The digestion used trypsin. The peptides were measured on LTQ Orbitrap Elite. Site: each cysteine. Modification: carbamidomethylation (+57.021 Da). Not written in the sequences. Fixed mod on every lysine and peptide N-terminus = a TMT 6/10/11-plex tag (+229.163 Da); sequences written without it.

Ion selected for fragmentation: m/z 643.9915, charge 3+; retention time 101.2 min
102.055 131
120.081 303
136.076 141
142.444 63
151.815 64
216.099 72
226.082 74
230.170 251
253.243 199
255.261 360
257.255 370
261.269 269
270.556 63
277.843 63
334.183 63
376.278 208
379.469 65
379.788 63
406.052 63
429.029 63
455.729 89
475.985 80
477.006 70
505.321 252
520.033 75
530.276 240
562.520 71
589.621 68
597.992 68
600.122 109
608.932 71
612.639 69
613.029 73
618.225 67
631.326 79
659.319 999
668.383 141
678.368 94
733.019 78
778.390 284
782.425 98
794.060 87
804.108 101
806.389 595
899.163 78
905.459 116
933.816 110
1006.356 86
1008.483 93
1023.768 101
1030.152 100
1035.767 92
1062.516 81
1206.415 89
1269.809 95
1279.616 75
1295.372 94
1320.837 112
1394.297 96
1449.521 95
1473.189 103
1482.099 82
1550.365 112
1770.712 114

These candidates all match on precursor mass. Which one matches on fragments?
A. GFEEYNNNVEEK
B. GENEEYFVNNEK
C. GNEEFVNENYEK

C, i.e. GNEEFVNENYEK.

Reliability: confident, 99%
Annotation:
659.319: b4
806.389: b5
120.081: imm F
778.390: a5
505.321: y2
230.170: intact tag
530.276: b3
376.278: y1
668.383: y3
136.076: imm Y
102.055: imm E
905.459: b6
782.425: y4
1008.483: y6-NH3
631.326: a4